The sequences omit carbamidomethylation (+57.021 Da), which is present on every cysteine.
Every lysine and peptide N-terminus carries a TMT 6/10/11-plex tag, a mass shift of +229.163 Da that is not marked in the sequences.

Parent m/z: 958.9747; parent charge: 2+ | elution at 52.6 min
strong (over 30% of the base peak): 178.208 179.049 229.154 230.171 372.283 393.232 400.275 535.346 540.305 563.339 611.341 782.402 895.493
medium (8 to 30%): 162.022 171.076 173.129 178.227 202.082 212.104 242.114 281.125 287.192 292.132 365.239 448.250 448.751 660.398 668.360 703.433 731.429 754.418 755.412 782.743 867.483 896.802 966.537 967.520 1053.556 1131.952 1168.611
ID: YFAGNLASGGAAGATSLC
Estimated probability: 0.99
Modifications: only the fixed ones
Mass error: +2.5 ppm
Annotated peaks:
| m/z | ion |
|---|---|
| 179.049 | y1 |
| 202.082 | int(SGG) |
| 230.171 | cleaved tag |
| 292.132 | y2 |
| 365.239 | a1 |
| 393.232 | b1 |
| 540.305 | b2 |
| 611.341 | b3 |
| 668.360 | b4 |
| 782.402 | b5 |
| 895.493 | b6 |
| 966.537 | b7 |
| 1053.556 | b8 |

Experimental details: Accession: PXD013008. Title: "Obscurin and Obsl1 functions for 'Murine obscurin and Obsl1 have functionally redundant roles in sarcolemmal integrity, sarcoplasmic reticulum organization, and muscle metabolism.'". The sample was obtained from Mus musculus. The sample: run type: fraction series; material: soleus muscle. Digested with trypsin. Fragmentation was carried out by HCD, with LTQ Orbitrap Elite as the instrument.